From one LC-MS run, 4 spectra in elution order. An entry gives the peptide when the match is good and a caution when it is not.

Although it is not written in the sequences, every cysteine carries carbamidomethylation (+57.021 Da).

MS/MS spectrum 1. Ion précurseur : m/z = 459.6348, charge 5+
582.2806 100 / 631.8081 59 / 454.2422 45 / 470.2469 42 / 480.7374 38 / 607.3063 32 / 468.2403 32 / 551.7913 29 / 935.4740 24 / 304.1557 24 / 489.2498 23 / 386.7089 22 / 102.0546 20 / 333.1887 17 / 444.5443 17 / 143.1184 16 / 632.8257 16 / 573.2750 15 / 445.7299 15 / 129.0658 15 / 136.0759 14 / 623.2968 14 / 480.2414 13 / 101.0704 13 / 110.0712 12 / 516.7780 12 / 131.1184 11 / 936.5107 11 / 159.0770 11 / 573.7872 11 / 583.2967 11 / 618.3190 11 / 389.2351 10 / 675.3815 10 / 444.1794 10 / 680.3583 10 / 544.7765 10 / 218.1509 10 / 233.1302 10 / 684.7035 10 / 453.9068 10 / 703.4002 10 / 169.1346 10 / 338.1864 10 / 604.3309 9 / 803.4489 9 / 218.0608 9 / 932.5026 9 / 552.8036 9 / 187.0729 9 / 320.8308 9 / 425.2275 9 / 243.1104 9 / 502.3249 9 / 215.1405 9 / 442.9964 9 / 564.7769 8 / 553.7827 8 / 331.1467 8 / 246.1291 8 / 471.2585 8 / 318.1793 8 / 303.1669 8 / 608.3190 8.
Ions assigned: 101.0704 a2, 102.0546 Imm-E, 110.0712 Imm-H, 129.0658 b2, 136.0759 Imm-Y, 159.0770 internal-TG, 187.0729 internal-GE, 243.1104 b3, 304.1557 y5++, 333.1887 y3, 338.1864 b6++, 386.7089 b7++, 468.2403 b8++, 470.2469 y4, 480.2414 y8-H2O++, 480.7374 y8-NH3++, 489.2498 y8++, 573.2750 y10-H2O++, 582.2806 y10++, 607.3063 y5, 623.2968 y11-NH3++, 935.4740 b8
Putative peptide: AGNYLRPYPVGEQEIHHTGR
Estimated confidence: almost certain, 99%

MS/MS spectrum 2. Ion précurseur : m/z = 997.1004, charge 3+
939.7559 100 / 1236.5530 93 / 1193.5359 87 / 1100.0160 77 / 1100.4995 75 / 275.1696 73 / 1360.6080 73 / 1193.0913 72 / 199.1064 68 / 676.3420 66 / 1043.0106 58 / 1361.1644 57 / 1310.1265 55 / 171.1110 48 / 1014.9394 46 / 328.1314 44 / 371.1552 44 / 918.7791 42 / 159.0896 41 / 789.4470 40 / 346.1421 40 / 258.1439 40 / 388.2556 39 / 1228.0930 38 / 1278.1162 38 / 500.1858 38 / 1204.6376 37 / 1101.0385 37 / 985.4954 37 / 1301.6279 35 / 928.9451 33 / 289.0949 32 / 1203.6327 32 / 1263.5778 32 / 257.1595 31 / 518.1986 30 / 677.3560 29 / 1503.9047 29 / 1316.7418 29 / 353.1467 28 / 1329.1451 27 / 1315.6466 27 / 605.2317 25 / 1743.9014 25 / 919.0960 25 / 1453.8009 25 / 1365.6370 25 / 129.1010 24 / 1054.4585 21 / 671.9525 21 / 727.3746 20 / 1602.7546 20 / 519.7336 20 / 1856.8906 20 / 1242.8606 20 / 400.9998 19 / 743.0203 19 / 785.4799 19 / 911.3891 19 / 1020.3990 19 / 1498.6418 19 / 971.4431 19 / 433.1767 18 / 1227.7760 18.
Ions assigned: 129.1010 y1-H2O, 159.0896 Imm-W, 257.1595 y2-H2O, 258.1439 y2-NH3, 275.1696 y2, 328.1314 internal-PTM(+15.99)-H2O, 346.1421 internal-PTM(+15.99), 353.1467 b4-H2O, 371.1552 b4, 388.2556 y3, 433.1767 internal-PTM(+15.99)S, 500.1858 b5-H2O, 518.1986 b5, 605.2317 b6, 676.3420 y5, 727.3746 y11++, 928.9451 y14++, 939.7559 y22+++, 1100.0160 y17++, 1236.5530 y19++, 1360.6080 y21++
Putative peptide: GDPTM(+15.99)SWNDINCEHLNNWICQIQK
Estimated confidence: highly likely, 90%

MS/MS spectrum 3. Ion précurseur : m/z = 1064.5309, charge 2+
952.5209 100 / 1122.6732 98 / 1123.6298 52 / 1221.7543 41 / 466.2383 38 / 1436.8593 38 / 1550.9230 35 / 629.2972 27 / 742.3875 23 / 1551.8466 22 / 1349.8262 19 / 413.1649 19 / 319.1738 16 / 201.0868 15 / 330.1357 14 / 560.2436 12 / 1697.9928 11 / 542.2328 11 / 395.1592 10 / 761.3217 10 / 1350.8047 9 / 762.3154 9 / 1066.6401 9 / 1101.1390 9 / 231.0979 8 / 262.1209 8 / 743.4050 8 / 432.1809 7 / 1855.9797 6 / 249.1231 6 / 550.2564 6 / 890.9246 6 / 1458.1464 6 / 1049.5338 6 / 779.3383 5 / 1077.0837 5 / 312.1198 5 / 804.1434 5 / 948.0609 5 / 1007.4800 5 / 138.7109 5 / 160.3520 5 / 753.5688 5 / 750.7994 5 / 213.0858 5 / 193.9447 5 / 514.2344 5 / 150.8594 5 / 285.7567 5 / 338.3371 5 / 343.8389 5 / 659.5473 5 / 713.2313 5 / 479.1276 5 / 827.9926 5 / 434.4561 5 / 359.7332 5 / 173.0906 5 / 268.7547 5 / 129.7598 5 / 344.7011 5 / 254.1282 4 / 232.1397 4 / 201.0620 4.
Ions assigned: 173.0906 a2, 201.0868 b2, 232.1397 y2, 312.1198 b3-H2O, 319.1738 y3, 330.1357 b3, 413.1649 b4-H2O, 466.2383 y4, 560.2436 b5-H2O, 629.2972 y5, 742.3875 y6, 761.3217 b7-H2O, 952.5209 y8
Putative peptide: EAETFNSQVGLPILYFSGR
Estimated confidence: highly likely, 90%

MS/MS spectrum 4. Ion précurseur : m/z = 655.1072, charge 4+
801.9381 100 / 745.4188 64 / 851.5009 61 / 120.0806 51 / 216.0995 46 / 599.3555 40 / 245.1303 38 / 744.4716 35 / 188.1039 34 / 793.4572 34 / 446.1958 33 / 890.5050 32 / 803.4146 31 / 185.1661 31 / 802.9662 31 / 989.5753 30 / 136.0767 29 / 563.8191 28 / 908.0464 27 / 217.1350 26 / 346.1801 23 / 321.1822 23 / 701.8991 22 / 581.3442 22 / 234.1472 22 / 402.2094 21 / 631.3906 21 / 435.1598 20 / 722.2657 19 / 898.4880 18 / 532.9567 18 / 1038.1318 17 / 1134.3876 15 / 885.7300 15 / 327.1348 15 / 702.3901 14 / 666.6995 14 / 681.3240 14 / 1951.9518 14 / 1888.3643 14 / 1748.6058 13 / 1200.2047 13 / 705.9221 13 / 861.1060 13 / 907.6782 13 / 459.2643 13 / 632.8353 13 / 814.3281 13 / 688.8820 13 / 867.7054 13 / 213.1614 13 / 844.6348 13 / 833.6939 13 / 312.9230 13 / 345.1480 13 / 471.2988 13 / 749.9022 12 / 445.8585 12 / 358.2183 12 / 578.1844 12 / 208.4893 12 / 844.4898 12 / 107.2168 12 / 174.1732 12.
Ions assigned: 120.0806 Imm-F, 136.0767 Imm-Y, 188.1039 a2, 216.0995 b2, 234.1472 y2, 321.1822 y3, 327.1348 b3-H2O, 345.1480 b3, 346.1801 internal-TPF, 358.2183 internal-PFL, 446.1958 b4, 459.2643 internal-TPFL, 471.2988 internal-PFLL, 563.8191 y10++, 581.3442 y5, 801.9381 y14++, 803.4146 b7, 898.4880 b8-H2O
Putative peptide: NTETPFLLVLSYLHVHTALFSSK
Estimated confidence: about even, 60%

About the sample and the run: In terms of species, the sample is from Homo sapiens. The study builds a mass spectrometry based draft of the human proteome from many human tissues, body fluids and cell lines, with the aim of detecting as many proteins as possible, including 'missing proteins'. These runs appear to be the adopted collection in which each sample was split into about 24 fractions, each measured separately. Proteins were digested with trypsin. Peptide fragmentation: HCD.